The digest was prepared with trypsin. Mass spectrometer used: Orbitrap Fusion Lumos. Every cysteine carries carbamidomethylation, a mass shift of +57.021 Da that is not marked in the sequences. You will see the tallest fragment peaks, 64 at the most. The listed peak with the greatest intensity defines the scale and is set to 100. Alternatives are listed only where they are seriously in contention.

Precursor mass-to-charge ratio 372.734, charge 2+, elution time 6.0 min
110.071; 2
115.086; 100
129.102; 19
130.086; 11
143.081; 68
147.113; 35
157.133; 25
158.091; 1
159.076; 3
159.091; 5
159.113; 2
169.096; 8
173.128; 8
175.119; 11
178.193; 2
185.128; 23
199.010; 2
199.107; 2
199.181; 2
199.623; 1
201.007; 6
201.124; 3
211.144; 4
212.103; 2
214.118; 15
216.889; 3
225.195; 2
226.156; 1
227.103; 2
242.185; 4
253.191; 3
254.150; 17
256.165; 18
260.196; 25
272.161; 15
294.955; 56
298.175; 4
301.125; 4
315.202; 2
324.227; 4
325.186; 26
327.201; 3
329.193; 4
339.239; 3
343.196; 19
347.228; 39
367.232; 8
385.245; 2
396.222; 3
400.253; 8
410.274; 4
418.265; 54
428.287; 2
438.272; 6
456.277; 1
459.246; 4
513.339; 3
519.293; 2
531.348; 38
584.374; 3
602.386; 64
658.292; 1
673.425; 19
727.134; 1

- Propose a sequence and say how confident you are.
  AAALASLK
Reliability: secure

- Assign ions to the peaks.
  115.086	a2
129.102	y1-H2O
130.086	y1-NH3
143.081	b2
147.113	y1
157.133	internal AL-CO
159.076	internal AS
185.128	internal AL
201.124	y4-NH3++
214.118	b3
242.185	y2-H2O
254.150	internal LAS-H2O
256.165	internal AAL
260.196	y2
272.161	internal LAS
327.201	b4
343.196	internal ALAS
347.228	y3
385.245	internal LASL
400.253	y4-H2O
418.265	y4
513.339	y5-H2O
531.348	y5
584.374	y6-H2O
602.386	y6
673.425	y7

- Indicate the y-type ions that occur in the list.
  y1, y2, y3, y4, y5, y6 and y7.

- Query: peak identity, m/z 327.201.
  Ion b4 is the peak at m/z 327.201: the first 4 residues (AAAL), charge 1+.

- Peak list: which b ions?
  b2, b3 and b4.

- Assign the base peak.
  The identity of the m/z 115.086 peak is a2: the first 2 residues (AA), charge 1+, minus CO.